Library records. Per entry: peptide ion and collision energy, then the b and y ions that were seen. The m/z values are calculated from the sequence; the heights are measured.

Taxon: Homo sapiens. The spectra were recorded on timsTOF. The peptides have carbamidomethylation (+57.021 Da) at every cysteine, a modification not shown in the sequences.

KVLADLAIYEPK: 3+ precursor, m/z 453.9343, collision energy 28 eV
244.166 517 y2
412.292 517 b4
527.319 474 b5
536.271 465 y4
640.403 999 b6
649.356 534 y5
711.440 689 b7
720.393 181 y6
824.524 267 b8

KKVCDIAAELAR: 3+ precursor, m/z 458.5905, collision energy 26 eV
316.165 118 b5++
359.240 112 y3
372.224 107 y7++
443.744 208 b8++
488.283 342 y4
516.296 150 b4
559.320 827 y5
630.357 999 y6
631.323 241 b5
743.441 130 y7
744.407 103 b6
815.444 103 b7
858.468 246 y8
886.482 63 b8
1015.524 47 b9
1018.499 81 y9

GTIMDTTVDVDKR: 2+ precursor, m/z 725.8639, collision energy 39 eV
303.214 292 y2
418.241 310 y3
517.309 743 y4
518.228 265 b5
632.336 757 y5
731.405 981 y6
832.452 260 y7
933.500 269 y8
1033.487 237 b10
1048.527 999 y9
1179.567 447 y10

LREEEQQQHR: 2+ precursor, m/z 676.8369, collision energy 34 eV
528.278 842 b4
568.295 671 y4
696.354 771 y5
785.379 328 b6
1041.496 999 b8
1083.481 257 y8
1178.555 885 b9